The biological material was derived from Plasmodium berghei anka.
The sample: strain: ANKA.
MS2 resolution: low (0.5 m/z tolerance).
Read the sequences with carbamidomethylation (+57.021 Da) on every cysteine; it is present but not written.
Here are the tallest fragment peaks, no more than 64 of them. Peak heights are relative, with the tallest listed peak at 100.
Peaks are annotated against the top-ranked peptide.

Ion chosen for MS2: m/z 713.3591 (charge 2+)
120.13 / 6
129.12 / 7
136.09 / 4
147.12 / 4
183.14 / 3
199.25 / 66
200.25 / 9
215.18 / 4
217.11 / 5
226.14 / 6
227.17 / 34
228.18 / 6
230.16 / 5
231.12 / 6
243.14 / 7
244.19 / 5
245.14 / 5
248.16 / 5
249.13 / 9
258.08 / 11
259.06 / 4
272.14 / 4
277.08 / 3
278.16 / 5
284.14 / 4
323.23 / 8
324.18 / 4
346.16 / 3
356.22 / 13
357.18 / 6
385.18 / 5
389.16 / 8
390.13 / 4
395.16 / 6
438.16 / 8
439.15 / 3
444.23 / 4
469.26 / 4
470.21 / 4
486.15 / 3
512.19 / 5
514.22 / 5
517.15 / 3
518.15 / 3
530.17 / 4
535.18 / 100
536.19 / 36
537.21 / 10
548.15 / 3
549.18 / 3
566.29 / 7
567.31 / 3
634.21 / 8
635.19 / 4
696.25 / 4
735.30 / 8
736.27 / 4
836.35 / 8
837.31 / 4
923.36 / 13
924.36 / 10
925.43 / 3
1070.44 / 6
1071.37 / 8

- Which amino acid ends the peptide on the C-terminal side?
  Lysine, i.e. K.

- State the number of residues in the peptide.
  12 amino acid residues.

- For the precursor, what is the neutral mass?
  Neutral mass = 2 × (m/z − 1.00728) = 1424.704 Da.

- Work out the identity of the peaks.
  y4	535.18
a2	199.25
y4 isotope	536.19
b2	227.17
b3	356.22
y8	923.36
y5	634.21
y3	438.16
y6	735.30
y7	836.35
y1-H2O	129.12
y9	1070.44
immonium F	120.13
y2	278.16
y5 isotope	635.19
y6 isotope	736.27
y1	147.12
y7 isotope	837.31
y3 isotope	439.15
y4-NH3	518.15
y4-H2O	517.15

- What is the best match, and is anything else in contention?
  * IIEFSTTVPCMK (99%)

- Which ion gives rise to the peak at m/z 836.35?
  The peak at m/z 836.35 belongs to y7, i.e. the last 7 residues (TTVPCMK), charge 1+.

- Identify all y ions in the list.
  y1, y2, y3, y4, y5, y6, y7, y8 and y9.